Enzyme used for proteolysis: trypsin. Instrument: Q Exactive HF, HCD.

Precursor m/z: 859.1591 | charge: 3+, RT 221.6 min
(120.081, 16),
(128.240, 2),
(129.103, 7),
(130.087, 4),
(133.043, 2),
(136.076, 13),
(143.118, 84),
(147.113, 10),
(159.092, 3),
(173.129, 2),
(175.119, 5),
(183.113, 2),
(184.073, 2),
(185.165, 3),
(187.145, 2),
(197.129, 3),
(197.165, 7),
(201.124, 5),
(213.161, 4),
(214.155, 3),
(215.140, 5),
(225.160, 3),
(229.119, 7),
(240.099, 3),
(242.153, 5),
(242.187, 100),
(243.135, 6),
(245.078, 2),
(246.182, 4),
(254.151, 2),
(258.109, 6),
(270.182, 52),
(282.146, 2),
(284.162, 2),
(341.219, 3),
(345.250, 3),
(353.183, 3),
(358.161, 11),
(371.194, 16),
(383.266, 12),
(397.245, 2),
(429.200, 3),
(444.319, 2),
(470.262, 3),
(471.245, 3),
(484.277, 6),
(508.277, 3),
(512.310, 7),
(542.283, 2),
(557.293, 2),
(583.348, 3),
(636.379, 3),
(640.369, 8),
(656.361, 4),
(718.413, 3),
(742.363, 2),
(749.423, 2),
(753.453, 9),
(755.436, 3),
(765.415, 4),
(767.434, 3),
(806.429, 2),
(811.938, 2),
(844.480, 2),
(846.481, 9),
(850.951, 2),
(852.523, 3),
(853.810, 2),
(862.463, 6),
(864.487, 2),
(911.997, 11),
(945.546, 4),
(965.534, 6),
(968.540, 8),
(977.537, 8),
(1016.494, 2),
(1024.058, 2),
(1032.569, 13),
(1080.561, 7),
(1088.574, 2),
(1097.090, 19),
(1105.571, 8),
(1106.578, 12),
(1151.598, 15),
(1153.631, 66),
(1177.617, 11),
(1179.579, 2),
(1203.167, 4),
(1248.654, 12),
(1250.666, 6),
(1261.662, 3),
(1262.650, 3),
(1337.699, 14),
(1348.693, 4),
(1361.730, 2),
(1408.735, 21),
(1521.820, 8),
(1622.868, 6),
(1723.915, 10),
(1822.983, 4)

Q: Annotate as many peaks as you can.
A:
mz,ion
120.081,F immonium
129.103,y1-H2O
130.087,y1-NH3
143.118,a1
147.113,y1
173.129,int VT-CO
183.113,int VT-H2O
185.165,int VL-CO
187.145,int TI-CO
197.129,y3 2+
201.124,int VT
213.161,int VL
215.140,int TI
229.119,int VE
240.099,int EQ-H2O
242.187,a2
243.135,int LE
246.182,y2
258.109,int EQ
270.182,b2
341.219,int QIV
353.183,int LEQ-H2O
371.194,int LEQ
383.266,b3
470.262,int VLEQ
484.277,int LEQI
508.277,y4
512.310,b4
636.379,y5
640.369,b5
753.453,b6
765.415,y6
811.938,y15 2+
846.481,y7-H2O
852.523,b7
862.463,y16 2+
864.487,y7
911.997,y17 2+
965.534,y8
968.540,y18 2+
1024.058,y19-NH3 2+
1032.569,y19 2+
1080.561,y9
1088.574,y20-NH3 2+
1097.090,y20 2+
1151.598,y10
1153.631,y21 2+
1203.167,y22 2+
1250.666,y11
1337.699,y12
1408.735,y13
1521.820,y14
1622.868,y15
1723.915,y16
1822.983,y17

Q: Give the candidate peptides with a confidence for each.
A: (cam)-LVLEQIVTTIASVADTVEKDFVK (strong)

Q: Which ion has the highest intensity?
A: m/z 242.187 is a2: the first 2 residues (LV), charge 1+, minus CO.

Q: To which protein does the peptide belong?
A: TOG domain-containing protein (A0A8R2M1S6), residues 506 to 528.

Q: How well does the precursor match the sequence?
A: Calculation gives m/z 859.1458, hence an error of +15.5 ppm.

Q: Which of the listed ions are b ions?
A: b2, b3, b4, b5, b6 and b7.